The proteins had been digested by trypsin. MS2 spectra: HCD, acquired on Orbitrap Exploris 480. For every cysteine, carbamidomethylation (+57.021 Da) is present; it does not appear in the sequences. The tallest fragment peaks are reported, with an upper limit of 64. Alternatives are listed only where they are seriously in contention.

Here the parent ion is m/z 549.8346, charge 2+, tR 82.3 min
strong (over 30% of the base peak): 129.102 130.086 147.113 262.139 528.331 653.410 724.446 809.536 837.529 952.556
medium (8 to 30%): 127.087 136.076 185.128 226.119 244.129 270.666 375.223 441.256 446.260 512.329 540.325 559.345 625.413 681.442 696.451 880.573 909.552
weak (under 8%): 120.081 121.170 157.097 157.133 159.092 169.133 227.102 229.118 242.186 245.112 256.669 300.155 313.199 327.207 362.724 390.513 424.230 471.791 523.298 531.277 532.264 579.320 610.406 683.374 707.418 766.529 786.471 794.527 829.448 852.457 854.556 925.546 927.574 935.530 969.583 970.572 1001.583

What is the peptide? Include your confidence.
(+43.01)-IRQVLALDK [high]

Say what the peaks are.
147.113 (y_1+) | 262.139 (y_2+) | 375.223 (y_3+) | 446.260 (y_4+) | 559.345 (y_5+) | 786.471 (y_7+) | 471.791 (y_8++) | 157.097 (b_1+) | 313.199 (b_2+) | 441.256 (b_3+) | 540.325 (b_4+) | 270.666 (b_4++) | 653.410 (b_5+) | 327.207 (b_5++) | 724.446 (b_6+) | 362.724 (b_6++) | 837.529 (b_7+) | 952.556 (b_8+) | 130.086 (y_1-NH3+) | 244.129 (y_2-H2O+) | 245.112 (y_2-NH3+) | 925.546 (y_8-NH3+) | 424.230 (b_3-NH3+) | 523.298 (b_4-NH3+) | 707.418 (b_6-NH3+) | 935.530 (b_8-NH3+) | 129.102 (a_1+) | 512.329 (a_4+) | 625.413 (a_5+) | 696.451 (a_6+) | 809.536 (a_7+) | 157.133 (int. LA-CO) | 185.128 (int. LA) | 229.118 (int. LD) | 300.155 (int. ALD)

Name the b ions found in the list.
b1, b2, b3, b4, b5, b6, b7 and b8.